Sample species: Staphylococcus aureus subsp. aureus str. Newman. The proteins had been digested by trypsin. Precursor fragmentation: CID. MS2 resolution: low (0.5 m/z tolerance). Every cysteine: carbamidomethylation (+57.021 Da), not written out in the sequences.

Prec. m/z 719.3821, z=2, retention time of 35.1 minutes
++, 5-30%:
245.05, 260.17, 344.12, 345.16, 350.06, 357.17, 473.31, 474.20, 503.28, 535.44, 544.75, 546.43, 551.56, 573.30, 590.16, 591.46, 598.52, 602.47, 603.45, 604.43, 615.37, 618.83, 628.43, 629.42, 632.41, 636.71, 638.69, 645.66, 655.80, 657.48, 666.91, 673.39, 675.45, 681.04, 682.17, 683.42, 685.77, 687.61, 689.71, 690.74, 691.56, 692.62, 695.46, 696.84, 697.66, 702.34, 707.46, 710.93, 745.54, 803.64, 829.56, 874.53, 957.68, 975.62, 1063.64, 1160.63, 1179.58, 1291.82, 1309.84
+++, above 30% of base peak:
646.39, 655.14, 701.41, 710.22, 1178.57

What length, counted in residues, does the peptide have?
Its length is 12 residues.

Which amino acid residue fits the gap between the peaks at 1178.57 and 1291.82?
gap=113.25; residue=leucine or isoleucine (L/I); residue mass=113.08

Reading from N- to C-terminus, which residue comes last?
K, lysine.

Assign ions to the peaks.
260.17 [y2 +IK] | 503.28 [y4 +KD] | 745.54 [y6 +NK] | 874.53 [y7 +E] | 975.62 [y8 +T] | 602.47 [y10^2 +DI] | 350.06 [b3 +FSD] | 1063.64 [b9] | 1178.57 [b10 +D] | 1291.82 [b11 +I] | 357.17 [y3-H2O] | 546.43 [b5-H2O] | 675.45 [b6-H2O] | 1160.63 [b10-H2O] | 710.22 [prec-H2O^2] | 1179.58 [b10 isotope]

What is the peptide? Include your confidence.
FSDITENKKDIK
Chance of being right: 0.99

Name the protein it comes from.
Lipoprotein (NWMN_0782, A0A0H3K6X5), residues 167 to 178.

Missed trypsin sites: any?
After K8 and K9; 2 in total.

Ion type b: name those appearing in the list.
b3, b9, b10 and b11.